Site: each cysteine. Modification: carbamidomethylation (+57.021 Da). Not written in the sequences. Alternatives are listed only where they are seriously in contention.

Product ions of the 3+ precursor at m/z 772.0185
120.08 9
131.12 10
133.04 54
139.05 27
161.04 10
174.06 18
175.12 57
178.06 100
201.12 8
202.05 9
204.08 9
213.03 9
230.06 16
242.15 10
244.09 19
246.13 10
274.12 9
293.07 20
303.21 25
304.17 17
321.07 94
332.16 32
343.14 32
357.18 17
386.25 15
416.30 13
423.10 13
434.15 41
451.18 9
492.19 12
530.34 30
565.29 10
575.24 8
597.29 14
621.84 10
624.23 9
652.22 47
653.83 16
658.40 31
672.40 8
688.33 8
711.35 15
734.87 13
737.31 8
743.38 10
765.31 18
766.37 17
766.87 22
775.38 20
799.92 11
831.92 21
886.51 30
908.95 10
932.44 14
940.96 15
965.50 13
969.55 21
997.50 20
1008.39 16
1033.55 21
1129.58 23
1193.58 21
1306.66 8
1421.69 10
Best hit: CCLW[+31.9898]IQDLCM[+15.9949]DLQNLKR 90%
Modified residues: dioxidation on W4 and oxidation on M10 | Matched intensity: 77% | Bonds covered: 15 of 16 | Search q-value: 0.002 | Residues the ladder does not order: none
Annotation:
y1: 175.12
y2: 303.21
y3: 416.30
y4: 530.34
y5: 658.40
y6++: 386.25
y7: 886.51
y8: 1033.55
y9: 1193.58
y9++: 597.29
y10: 1306.66
y10++: 653.83
y11: 1421.69
y11++: 711.35
y12++: 775.38
y13++: 831.92
y14++: 940.96
y15++: 997.50
b2: 321.07
b3: 434.15
b4: 652.22
b5: 765.31
b7: 1008.39
y8-CH4SO: 969.55
y9-CH4SO: 1129.58
y9-CH4SO++: 565.29
y10-CH4SO++: 621.84
y12-CH4SO++: 743.38
y12-H2O++: 766.37
y12-NH3++: 766.87
y13-CH4SO++: 799.92
y14-CH4SO++: 908.95
y14-NH3++: 932.44
y15-CH4SO++: 965.50
a1: 133.04
a2: 293.07
a4: 624.23
a5: 737.31
int IQ: 242.15
int QD: 244.09
int CL-CO: 246.13
int CL: 274.12
int LW[+31.9898]-CO: 304.17
int LW[+31.9898]: 332.16
int IQD: 357.18
int CM[+15.9949]D: 423.10
int CLW[+31.9898]: 492.19
int W[+31.9898]IQD: 575.24

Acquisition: The sample under study is from Homo sapiens. The sample was digested using trypsin. Spectra from Q Exactive, fragmentation method HCD.